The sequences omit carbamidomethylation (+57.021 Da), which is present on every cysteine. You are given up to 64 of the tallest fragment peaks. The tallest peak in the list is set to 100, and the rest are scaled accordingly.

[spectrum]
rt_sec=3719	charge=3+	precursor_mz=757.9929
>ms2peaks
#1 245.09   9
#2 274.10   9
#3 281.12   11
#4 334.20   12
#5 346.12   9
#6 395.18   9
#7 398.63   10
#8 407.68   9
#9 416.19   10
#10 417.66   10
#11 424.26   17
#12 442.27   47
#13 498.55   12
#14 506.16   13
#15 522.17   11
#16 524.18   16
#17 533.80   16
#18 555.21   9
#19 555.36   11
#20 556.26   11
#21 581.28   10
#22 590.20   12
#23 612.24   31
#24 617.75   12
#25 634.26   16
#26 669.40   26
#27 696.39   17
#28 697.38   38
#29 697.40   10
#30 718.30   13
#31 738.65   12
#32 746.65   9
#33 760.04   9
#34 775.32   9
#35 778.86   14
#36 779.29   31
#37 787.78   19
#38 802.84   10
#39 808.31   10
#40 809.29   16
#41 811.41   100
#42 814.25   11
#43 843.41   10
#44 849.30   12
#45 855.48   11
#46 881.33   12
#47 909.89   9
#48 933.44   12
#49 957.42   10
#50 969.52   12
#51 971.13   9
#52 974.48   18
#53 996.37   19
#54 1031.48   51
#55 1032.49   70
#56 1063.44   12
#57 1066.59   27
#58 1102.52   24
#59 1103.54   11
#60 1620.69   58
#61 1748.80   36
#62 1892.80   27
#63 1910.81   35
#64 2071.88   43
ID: EAYCKPM[Oxidation]CNAGYDFNFLR, good, 90%
Modifications: oxidation on M7; Explained intensity: 37%; Backbone bonds with an ion: 8 of 17; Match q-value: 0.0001; Observed mass: 2270.957 Da
Fragment ions:
mz,ion
696.39,y5
811.41,y6 +D
974.48,y7 +Y
1031.48,y8 +G
1102.52,y9 +A
1620.69,y13
1748.80,y14 +K
2071.88,y16 +YC
524.18,b4
1063.44,y17-NH3²⁺
506.16,b4-H2O
634.26,b5-H2O
612.24,b10-H2O²⁺
346.12,int CNA
590.20,int PM[Oxidation]CNA

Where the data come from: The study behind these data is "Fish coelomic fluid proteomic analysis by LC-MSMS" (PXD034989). enzyme=trypsin. The data come from timsTOF Pro.